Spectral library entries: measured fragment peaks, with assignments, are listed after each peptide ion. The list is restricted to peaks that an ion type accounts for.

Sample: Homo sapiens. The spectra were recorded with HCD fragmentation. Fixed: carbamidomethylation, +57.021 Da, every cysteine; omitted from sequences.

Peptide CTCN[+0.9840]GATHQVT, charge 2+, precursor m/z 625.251
101.071 : 12% imm(Q) / 110.071 : 26% imm(H) / 120.066 : 18% y1 / 133.043 : 82% a1 / 219.133 : 10% y2
228.134 : 10% internal-QV / 234.090 : 100% a2 / 244.074 : 24% b2-H2O / 262.085 : 88% b2 / 266.125 : 22% internal-HQ
329.181 : 9% y3-H2O / 347.189 : 8% y3 / 367.169 : 15% internal-THQ / 404.104 : 32% b3-H2O / 422.116 : 20% b3
443.151 : 12% b8-H2O++ / 452.159 : 18% b8++ / 466.238 : 9% y4-H2O / 484.249 : 21% y4 / 494.708 : 11% y9++
507.179 : 38% b9-H2O++ / 516.186 : 59% b9++ / 556.713 : 10% b10-H2O++ / 565.719 : 8% b10++ / 585.294 : 8% y5
713.355 : 22% y7 / 811.348 : 11% y8-NH3 / 828.381 : 38% y8 / 903.300 : 15% b8 / 970.405 : 12% y9-H2O
971.390 : 18% y9-NH3 / 988.408 : 47% y9
Match confidence: almost certain

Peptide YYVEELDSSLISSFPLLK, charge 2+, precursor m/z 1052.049
120.081 : 6% imm(F) / 129.102 : 5% y1-H2O / 136.076 : 58% imm(Y) / 147.112 : 16% y1 / 183.149 : 6% internal-PL-CO
201.123 : 13% internal-SL / 211.143 : 14% internal-PL / 229.118 : 16% internal-VE / 242.187 : 3% y2-H2O / 259.092 : 6% internal-EE
260.196 : 19% y2 / 299.139 : 86% a2 / 324.227 : 6% internal-PLL / 327.133 : 100% b2 / 358.160 : 16% internal-VEE
372.177 : 7% internal-EEL / 392.183 : 6% internal-YVE / 426.203 : 22% b3 / 470.334 : 91% y4 / 521.222 : 12% internal-YVEE
555.245 : 13% b4 / 617.398 : 19% y5 / 656.289 : 4% a5 / 684.284 : 16% b5 / 704.430 : 17% y6
791.466 : 53% y7 / 904.555 : 31% y8 / 912.392 : 6% b7 / 1017.623 : 14% y9 / 1104.659 : 22% y10
1191.698 : 30% y11 / 1306.732 : 50% y12 / 1419.792 : 19% y13 / 1420.798 : 28% y13 isotope / 1548.839 : 13% y14
1549.837 : 19% y14 isotope / 1776.951 : 6% y16
Match confidence: almost certain

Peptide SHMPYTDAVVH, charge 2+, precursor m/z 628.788
110.071 : 21% imm(H) / 136.075 : 4% imm(Y) / 156.077 : 38% y1 / 197.103 : 9% a2 / 207.088 : 4% b2-H2O
225.098 : 100% b2 / 233.128 : 3% internal-PY-CO / 237.135 : 3% y2-H2O / 255.145 : 12% y2 / 261.123 : 3% internal-PY
338.127 : 8% b3-H2O / 354.212 : 3% y3 / 356.138 : 46% b3 / 362.171 : 4% internal-PYT / 387.186 : 3% internal-TDAV
425.251 : 3% y4 / 477.197 : 9% internal-PYTD / 548.234 : 12% internal-PYTDA / 641.323 : 3% y6 / 647.304 : 18% internal-PYTDAV
804.390 : 2% y7 / 883.423 : 3% y8-H2O / 901.440 : 24% y8 / 1002.435 : 4% b9 / 1032.481 : 6% y9
Match confidence: almost certain